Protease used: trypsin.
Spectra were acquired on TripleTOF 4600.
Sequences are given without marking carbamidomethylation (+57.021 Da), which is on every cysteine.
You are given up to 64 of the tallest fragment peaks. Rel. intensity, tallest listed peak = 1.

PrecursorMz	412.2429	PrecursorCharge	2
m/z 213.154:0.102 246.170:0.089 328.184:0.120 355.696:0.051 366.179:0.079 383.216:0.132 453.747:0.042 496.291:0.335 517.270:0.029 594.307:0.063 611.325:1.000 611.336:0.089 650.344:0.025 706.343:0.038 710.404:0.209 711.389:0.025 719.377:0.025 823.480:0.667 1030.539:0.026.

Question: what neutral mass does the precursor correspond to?
Computed: 822.471 Da. Method: (m/z − 1.00728) × 2.

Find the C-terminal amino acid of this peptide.
R, that is, arginine.

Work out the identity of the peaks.
ion	m/z
y3	383.22
y4	496.29
y5	611.33
y6	710.40
y6(2+)	355.70
b3	328.18
y3-NH3	366.18
y5-NH3	594.31

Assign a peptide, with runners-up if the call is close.
IVDLHAR
Posterior probability: 99%

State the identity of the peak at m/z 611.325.
The m/z 611.325 peak is y5, meaning the last 5 residues (DLHAR), charge 1+.

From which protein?
Maternal DNA replication licensing factor mcm6 (mmcm6, Q5FWY4), residues 554 to 560; number of other genes with the same peptide: 2.